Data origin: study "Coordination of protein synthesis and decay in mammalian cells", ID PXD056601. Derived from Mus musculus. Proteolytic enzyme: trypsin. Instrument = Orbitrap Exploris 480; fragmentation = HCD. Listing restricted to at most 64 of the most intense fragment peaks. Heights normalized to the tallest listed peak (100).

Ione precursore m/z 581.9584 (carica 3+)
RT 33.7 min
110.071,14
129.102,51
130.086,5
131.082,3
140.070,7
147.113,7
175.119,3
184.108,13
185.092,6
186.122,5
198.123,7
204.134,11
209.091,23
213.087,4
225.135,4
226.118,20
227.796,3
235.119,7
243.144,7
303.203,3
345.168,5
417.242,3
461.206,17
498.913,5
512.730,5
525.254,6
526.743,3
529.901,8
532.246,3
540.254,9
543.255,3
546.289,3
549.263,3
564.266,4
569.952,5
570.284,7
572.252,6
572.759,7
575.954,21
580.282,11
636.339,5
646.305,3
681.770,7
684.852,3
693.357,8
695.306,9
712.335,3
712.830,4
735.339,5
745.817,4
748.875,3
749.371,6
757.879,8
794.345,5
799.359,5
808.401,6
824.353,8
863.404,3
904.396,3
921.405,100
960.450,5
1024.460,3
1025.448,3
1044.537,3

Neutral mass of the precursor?
Subtract 1.00728 from the m/z and multiply the result by 3: 1742.853 Da.

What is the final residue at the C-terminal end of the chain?
K = lysine.

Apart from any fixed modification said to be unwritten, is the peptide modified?
No modifications to list.

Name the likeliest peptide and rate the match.
QTENARPSGEKENVGK
Assignment confidence: confident, 99%

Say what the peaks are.
129.10 (y1-H2O), 130.09 (y1-NH3), 147.11 (y1), 186.12 (y2-H2O), 204.13 (y2), 213.09 (b2-NH3), 303.20 (y3), 417.24 (y4), 526.74 (b10-H2O++), 546.29 (y5), 575.95 (p-H2O+++), 636.34 (y12++), 684.85 (y13-NH3++), 693.36 (y13++), 712.34 (b13-H2O++), 712.83 (b13-NH3++), 748.88 (y14-H2O++), 749.37 (y14-NH3++), 757.88 (y14++), 808.40 (y15++), 1044.54 (y10)

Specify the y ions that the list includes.
y1, y2, y3, y4, y5, y10, y12, y13, y14 and y15.

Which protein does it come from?
LIM domain and actin-binding protein 1 (Lima1, Q9ERG0), residues 634 to 649.

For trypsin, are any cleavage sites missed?
1; cleavage was missed after K11.

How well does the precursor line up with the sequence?
theoretical_mz=581.9589; error=-0.8 ppm.